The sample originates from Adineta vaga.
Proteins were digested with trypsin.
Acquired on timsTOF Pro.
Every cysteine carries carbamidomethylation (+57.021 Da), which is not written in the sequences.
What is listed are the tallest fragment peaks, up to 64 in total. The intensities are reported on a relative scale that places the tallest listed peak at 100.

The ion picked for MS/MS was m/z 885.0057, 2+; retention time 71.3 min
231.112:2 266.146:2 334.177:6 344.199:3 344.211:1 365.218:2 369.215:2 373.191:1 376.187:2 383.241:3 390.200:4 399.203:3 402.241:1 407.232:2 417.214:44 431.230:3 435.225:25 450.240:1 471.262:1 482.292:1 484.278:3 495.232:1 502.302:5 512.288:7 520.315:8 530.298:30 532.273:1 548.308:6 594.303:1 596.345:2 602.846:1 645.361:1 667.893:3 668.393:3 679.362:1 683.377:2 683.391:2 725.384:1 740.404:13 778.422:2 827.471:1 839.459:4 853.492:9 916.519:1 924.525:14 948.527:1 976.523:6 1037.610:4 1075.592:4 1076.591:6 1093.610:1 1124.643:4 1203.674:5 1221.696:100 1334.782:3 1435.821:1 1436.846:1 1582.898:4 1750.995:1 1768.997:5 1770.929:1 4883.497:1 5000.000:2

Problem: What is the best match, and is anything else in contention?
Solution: SVFTIPSLALGSNVHVK
Estimated probability: 99%
Other candidates: none in contention

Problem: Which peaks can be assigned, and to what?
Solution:
b3 334.177
int PSLA 369.215
y3 383.241
a4 407.232
b4-H2O 417.214
b4 435.225
a5 520.315
b5-H2O 530.298
b5 548.308
b6 645.361
y13^2+ 667.893
y13^2+ isotope 668.393
y6 683.377
y7 740.404
b8-H2O 827.471
y8 853.492
b9 916.519
y9 924.525
y10 1037.610
y11 1124.643
y12-H2O 1203.674
y12 1221.696
y13 1334.782
y14 1435.821
y15 1582.898
precursor 1768.997

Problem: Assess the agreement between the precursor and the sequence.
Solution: The m/z should be 885.0014 in theory, so the error is +4.8 ppm.

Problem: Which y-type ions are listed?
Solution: y3, y6, y7, y8, y9, y10, y11, y12, y13, y14 and y15.

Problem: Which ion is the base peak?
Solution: m/z 1221.696, ion y12, the last 12 residues (PSLALGSNVHVK), charge 1+.

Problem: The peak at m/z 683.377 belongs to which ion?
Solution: The peak at m/z 683.377 is y6: the last 6 residues (SNVHVK), charge 1+.